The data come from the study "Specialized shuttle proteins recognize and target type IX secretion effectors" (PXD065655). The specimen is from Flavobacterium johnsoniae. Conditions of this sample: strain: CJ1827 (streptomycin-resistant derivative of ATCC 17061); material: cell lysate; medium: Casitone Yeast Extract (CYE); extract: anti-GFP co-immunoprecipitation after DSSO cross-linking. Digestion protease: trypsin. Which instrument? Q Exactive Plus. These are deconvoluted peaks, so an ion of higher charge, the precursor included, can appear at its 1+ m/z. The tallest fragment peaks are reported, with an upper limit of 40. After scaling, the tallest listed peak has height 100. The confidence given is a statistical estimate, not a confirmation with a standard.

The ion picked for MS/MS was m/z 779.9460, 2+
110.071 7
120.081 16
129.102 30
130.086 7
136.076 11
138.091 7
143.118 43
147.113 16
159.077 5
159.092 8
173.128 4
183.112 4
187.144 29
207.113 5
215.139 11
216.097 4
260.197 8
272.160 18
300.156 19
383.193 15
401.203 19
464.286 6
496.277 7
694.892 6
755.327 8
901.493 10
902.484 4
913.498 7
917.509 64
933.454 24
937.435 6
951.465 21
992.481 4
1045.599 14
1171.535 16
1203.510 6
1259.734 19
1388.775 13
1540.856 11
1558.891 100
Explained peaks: 120.08 (Imm-F), 129.10 (y1-H2O+), 130.09 (y1-NH3+), 143.12 (a1+), 147.11 (y1+), 187.14 (TL-CO internal), 215.14 (TL internal), 260.20 (y2+), 272.16 (a2+), 300.16 (b2+), 383.19 (b3-H2O+), 401.20 (b3+), 464.29 (y4+), 496.28 (b4-H2O+), 694.89 (y12++), 917.51 (y8+), 1045.60 (y9+), 1259.73 (y11+), 1388.78 (y12+), 1558.89 (prec+)
Best candidate: [Carbamidomethyl]-IETLKPNEIGFLK 80%
Precursor neutral mass: 1557.877 Da